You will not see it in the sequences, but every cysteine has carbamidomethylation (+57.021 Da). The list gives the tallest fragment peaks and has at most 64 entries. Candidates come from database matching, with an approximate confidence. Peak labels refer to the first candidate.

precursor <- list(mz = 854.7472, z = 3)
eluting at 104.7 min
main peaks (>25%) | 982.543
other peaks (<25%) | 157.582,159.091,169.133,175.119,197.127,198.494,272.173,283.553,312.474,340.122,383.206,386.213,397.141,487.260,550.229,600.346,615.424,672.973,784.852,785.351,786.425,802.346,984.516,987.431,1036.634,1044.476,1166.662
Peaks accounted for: y1 at 175.12 | y4 at 386.21 | y5 at 487.26 | y6 at 600.35 | y7 at 786.43 | y9 at 982.54 | y11 at 1166.66 | b3-H2O at 340.12 | b4-H2O at 397.14 | int PV-CO at 169.13 | int PV at 197.13 | int PVW at 383.21 | Imm-W at 159.09
Likeliest peptide: ENNGYSTTGQQSEALPVWITGPGR
Confidence in the match: highly likely
Also possible: none
Mods: none; Molecular formula: C110H168N32O39; Theoretical neutral mass: 2561.2146 Da; Bonds covered: 7 of 23; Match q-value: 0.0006; Observed mass: 2561.220 Da

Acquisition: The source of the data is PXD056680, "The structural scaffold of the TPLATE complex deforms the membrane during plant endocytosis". Source species: Arabidopsis thaliana. Peptides were generated by digestion with trypsin.